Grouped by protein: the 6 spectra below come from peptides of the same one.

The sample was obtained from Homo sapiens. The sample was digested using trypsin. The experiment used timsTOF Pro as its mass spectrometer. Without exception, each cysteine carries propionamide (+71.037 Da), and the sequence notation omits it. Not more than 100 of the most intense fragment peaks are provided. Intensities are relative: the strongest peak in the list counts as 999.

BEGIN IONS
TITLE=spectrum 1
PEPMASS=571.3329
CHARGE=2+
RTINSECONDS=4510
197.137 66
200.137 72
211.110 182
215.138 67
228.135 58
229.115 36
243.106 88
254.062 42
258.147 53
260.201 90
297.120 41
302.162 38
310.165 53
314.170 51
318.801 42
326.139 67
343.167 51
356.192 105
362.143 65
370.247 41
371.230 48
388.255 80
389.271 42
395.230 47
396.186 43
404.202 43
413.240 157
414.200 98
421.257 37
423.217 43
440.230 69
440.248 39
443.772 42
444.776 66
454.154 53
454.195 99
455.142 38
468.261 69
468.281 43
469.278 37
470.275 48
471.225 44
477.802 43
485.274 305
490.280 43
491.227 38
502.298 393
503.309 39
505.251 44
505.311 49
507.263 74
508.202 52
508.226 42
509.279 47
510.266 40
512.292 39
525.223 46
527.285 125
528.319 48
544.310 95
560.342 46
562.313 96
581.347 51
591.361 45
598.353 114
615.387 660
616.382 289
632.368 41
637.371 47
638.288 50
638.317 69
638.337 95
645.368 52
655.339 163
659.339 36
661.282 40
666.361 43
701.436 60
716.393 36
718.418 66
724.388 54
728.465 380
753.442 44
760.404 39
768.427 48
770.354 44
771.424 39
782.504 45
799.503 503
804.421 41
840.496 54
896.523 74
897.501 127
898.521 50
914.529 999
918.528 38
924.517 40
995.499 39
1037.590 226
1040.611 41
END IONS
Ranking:
  NLDALLNQLK, secure, 99%
Interpreted peaks: {"200.14": "a2", "211.11": "b2-NH3", "228.14": "b2", "260.20": "y2", "326.14": "b3-NH3", "343.17": "b3", "356.19": "int LNQ", "370.25": "y3-H2O", "371.23": "y3-NH3", "388.26": "y3", "396.19": "b4-H2O", "413.24": "int LDAL", "414.20": "b4", "469.28": "int LLNQ", "485.27": "y4-NH3", "502.30": "y4", "505.31": "y9-H2O++", "509.28": "b5-H2O", "527.29": "b5", "598.35": "y5-NH3", "615.39": "y5", "728.47": "y6", "799.50": "y7", "896.52": "y8-H2O", "897.50": "y8-NH3", "914.53": "y8"}

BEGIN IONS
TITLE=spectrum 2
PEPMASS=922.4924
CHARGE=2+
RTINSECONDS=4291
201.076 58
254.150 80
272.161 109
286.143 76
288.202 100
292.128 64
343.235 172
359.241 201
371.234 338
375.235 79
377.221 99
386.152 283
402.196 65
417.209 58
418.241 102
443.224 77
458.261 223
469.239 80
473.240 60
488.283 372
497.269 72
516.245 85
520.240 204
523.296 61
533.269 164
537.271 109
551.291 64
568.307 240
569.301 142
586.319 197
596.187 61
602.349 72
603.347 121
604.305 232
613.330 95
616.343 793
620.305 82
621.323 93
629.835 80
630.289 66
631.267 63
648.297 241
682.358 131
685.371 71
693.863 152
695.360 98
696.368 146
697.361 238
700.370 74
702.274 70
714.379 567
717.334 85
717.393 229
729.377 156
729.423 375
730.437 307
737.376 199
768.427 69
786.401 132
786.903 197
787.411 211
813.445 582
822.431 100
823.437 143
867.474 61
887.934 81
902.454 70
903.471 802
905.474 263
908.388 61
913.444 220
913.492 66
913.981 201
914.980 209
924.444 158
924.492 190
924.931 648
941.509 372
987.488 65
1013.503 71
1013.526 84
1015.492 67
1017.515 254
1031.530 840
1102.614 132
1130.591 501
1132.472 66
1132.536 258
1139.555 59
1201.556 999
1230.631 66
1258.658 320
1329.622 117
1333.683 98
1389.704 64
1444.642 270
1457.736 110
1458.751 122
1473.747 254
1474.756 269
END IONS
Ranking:
  LSAVSQQVQCIQEALR, secure, 99%
Interpreted peaks: {"254.15": "b3-H2O", "272.16": "b3", "288.20": "y2", "359.24": "y3", "443.22": "int VSQQ", "458.26": "b5", "488.28": "y4", "568.31": "b6-H2O", "586.32": "b6", "616.34": "y5", "621.32": "y10-NH3++", "629.84": "y10++", "693.86": "y11++", "696.37": "b7-H2O", "714.38": "b7", "729.42": "y6", "737.38": "y12++", "813.45": "b8", "822.43": "y14++", "903.47": "y7", "913.49": "p-H2O++", "913.98": "p-NH3++", "941.51": "b9", "1013.53": "y8-H2O", "1031.53": "y8", "1130.59": "y9", "1258.66": "y10", "1473.75": "y12", "1474.76": "y12 iso1"}

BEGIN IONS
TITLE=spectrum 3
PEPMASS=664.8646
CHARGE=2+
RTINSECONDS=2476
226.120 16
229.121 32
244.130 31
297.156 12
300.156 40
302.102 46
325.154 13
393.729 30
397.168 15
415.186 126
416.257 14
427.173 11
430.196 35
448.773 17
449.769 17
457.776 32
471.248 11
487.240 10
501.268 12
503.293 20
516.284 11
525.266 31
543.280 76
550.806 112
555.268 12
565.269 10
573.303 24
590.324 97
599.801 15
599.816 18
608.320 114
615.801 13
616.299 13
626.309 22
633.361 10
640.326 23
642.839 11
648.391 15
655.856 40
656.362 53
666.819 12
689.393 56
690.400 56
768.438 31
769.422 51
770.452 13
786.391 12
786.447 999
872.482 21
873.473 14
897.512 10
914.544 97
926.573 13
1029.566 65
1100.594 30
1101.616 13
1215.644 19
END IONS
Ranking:
  IDADKPVSSQLR, secure, 99%
Interpreted peaks: {"229.12": "b2", "244.13": "int DK", "300.16": "b3", "393.73": "y7++", "397.17": "b4-H2O", "415.19": "b4", "416.26": "y3", "430.20": "int DADK", "448.77": "y8-H2O++", "457.78": "y8++", "503.29": "y4", "525.27": "b5-H2O", "543.28": "b5", "550.81": "y10++", "573.30": "y5-NH3", "590.32": "y5", "599.80": "y11-NH3++", "608.32": "y11++", "640.33": "b6", "655.86": "p-H2O++", "656.36": "p-H2O++ iso1", "689.39": "y6", "768.44": "y7-H2O", "769.42": "y7-NH3", "786.45": "y7", "897.51": "y8-NH3", "914.54": "y8", "1029.57": "y9", "1100.59": "y10", "1215.64": "y11"}

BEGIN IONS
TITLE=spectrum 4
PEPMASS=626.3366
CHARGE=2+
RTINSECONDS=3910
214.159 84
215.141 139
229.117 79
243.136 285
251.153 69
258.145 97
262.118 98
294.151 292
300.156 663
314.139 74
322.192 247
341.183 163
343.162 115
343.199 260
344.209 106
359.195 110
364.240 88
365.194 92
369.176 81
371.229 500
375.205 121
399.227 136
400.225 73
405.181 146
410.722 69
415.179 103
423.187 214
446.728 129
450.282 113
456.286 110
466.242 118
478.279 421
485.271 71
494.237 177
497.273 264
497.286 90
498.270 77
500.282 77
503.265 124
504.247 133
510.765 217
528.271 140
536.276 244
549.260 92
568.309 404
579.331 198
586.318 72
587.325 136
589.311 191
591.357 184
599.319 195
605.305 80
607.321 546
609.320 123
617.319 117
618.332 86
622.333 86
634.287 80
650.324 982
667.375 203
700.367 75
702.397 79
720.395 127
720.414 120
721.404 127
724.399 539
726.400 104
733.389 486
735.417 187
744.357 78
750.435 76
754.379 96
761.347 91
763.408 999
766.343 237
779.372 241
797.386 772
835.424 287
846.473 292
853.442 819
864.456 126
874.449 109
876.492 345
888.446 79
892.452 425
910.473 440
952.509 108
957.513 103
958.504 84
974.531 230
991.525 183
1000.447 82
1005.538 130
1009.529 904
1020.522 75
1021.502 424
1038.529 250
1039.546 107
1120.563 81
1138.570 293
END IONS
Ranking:
  LEGVEGVAHIID, secure, 99%
Interpreted peaks: {"215.14": "a2", "229.12": "y2-H2O", "243.14": "b2", "300.16": "b3", "343.16": "int GVEG", "365.19": "int GVAH", "371.23": "a4", "399.23": "b4", "415.18": "int EGVE", "446.73": "b9++", "497.27": "y4", "503.27": "b10++", "528.27": "b5", "568.31": "y5", "617.32": "p-H2O++", "667.38": "y6", "724.40": "y7", "835.42": "y8-H2O", "853.44": "y8", "864.46": "a9", "874.45": "b9-H2O", "892.45": "b9", "952.51": "y9", "991.53": "y10-H2O", "1005.54": "b10", "1009.53": "y10", "1120.56": "y11-H2O", "1138.57": "y11"}

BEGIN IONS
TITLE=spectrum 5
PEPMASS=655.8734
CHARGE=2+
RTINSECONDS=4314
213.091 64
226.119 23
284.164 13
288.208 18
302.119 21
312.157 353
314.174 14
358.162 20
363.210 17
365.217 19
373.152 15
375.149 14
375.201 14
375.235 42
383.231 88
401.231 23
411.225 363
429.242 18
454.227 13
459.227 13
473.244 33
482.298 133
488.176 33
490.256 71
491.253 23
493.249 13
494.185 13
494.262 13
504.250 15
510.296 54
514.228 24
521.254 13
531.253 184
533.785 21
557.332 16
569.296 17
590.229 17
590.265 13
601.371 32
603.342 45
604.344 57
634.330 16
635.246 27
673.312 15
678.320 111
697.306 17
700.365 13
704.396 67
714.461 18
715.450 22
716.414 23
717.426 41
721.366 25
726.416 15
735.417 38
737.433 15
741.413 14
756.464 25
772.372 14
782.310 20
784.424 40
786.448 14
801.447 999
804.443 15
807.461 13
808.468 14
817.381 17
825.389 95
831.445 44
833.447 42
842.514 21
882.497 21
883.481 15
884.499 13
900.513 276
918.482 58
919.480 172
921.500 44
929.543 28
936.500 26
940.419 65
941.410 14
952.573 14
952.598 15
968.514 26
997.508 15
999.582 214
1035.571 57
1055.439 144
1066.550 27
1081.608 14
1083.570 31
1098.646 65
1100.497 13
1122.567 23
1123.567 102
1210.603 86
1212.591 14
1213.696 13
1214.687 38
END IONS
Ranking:
  PDVVVPTLDTVR, secure, 99%
Interpreted peaks: {"213.09": "b2", "284.16": "a3", "312.16": "b3", "314.17": "int DVV", "375.24": "y3", "383.23": "a4", "401.23": "y7++", "411.23": "b4", "473.24": "y4-NH3", "482.30": "a5", "490.26": "y4", "510.30": "b5", "603.34": "y5", "704.40": "y6", "784.42": "y7-NH3", "801.45": "y7", "882.50": "y8-H2O", "883.48": "y8-NH3", "900.51": "y8", "918.48": "b9-H2O", "936.50": "b9", "999.58": "y9", "1081.61": "y10-NH3", "1098.65": "y10", "1213.70": "y11"}

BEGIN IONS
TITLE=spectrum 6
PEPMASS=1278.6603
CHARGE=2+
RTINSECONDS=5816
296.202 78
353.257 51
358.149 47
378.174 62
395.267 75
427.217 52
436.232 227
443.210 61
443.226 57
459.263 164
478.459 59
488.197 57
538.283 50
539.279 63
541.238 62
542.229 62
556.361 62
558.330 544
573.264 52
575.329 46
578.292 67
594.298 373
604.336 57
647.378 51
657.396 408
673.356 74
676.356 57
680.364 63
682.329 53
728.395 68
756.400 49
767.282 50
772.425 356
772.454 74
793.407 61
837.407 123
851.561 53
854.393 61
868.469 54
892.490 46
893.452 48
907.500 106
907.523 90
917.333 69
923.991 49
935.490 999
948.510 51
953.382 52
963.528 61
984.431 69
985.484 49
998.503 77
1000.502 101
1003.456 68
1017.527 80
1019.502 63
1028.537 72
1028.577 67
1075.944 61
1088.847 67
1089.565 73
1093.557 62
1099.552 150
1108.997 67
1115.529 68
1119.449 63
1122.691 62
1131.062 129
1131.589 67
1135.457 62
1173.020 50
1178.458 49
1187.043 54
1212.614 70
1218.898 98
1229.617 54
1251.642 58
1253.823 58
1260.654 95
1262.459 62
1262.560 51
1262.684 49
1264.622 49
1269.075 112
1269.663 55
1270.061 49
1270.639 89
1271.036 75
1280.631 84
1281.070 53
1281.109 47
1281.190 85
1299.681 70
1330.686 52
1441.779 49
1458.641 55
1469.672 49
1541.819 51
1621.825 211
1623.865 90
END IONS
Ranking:
  VPVVYVDYPGPASLTQIYGTFNR, secure, 98%
Interpreted peaks: {"296.20": "b3", "395.27": "b4", "436.23": "y3", "459.26": "int PVVY", "558.33": "b5", "594.30": "y5", "657.40": "b6", "673.36": "int PVVYVD", "772.43": "b7", "907.50": "a8", "935.49": "b8", "998.50": "y8", "1089.57": "b10", "1099.55": "y9", "1131.06": "y20++", "1269.66": "p-H2O++", "1299.68": "y11", "1621.83": "y15"}

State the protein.
Cytoplasmic dynein 1 heavy chain 1 (DYNC1H1, Q14204).